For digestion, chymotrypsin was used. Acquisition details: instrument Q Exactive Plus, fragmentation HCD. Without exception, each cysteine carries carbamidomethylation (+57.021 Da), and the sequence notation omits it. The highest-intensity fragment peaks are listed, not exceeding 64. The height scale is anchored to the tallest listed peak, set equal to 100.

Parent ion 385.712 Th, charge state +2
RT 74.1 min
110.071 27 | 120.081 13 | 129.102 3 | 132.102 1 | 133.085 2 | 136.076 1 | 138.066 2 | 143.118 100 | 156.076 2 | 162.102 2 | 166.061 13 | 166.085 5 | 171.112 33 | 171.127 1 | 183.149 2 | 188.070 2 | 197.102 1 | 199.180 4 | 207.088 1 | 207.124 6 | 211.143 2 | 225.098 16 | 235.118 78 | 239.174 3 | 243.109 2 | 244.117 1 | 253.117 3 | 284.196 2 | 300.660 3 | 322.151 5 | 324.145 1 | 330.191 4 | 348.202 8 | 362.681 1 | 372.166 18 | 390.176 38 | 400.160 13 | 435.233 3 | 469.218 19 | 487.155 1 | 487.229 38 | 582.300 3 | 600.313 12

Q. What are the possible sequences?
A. {"GLLPHSF": "98%"}

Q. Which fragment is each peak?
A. 143.118 a2+, 235.118 int(PH), 390.176 y3+, 487.229 y4+, 171.112 b2+, 110.071 Imm-H, 469.218 y4-H2O+, 372.166 y3-H2O+, 225.098 int(HS), 120.081 Imm-F, 600.313 y5+, 348.202 int(LPH), 207.124 int(PH-CO), 322.151 int(PHS), 166.085 y1+, 435.233 int(LPHS), 253.117 y2+, 300.660 y5++, 582.300 y5-H2O+, 183.149 int(LP-CO), 211.143 int(LP), 284.196 b3+, 244.117 y4++, 197.102 int(HS-CO), 207.088 int(HS-H2O)

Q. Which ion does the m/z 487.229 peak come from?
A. m/z 487.229 is assigned as y4+, that is, the last 4 residues (PHSF), charge 1+.

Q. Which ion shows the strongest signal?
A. Ion a2+ is the peak at m/z 143.118: the first 2 residues (GL), charge 1+, minus CO.